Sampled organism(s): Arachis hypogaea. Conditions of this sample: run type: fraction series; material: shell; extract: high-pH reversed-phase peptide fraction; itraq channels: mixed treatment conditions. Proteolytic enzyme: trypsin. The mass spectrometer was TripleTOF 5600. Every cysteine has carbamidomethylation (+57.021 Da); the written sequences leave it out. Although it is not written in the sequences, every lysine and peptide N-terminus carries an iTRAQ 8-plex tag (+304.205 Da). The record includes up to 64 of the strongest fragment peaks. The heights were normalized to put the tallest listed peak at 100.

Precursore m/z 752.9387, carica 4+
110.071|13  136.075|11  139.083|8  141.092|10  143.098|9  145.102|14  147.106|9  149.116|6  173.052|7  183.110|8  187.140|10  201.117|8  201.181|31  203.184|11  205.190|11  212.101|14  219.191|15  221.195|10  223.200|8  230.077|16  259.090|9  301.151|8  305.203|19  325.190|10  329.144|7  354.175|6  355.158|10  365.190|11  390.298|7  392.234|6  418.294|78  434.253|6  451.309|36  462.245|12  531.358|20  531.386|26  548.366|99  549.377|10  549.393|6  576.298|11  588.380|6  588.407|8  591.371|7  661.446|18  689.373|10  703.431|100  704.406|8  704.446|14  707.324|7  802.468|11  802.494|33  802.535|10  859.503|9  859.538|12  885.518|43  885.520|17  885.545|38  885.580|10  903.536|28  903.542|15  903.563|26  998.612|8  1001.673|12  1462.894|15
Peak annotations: 703.43: b(4) | 548.37: y(2) | 418.29: b(1) | 885.55: b(6)-H2O | 802.49: b(5) | 531.39: b(2) | 661.45: y(3) | 230.08: internal-N(deam)GG | 1462.89: y(10) | 903.54: b(6) | 212.10: internal-PN | 110.07: imm. H | 462.25: internal-PNIH | 1001.67: y(6) | 365.19: internal-NIH | 689.37: internal-PNIHNL | 588.41: b(3) | 998.61: b(7)-H2O | 390.30: a(1) | 329.14: internal-N(deam)GGV
ID: LLGDVTIAN(deam)GGVMPNIHNLLLPK
P(correct): 0.75
Competing matches: LLGDVTIANGGVMPNIHNLLLPK picked at isotope +1 (confidence 0.05)
The 1 Da shift has two readings: isotope or deamidation.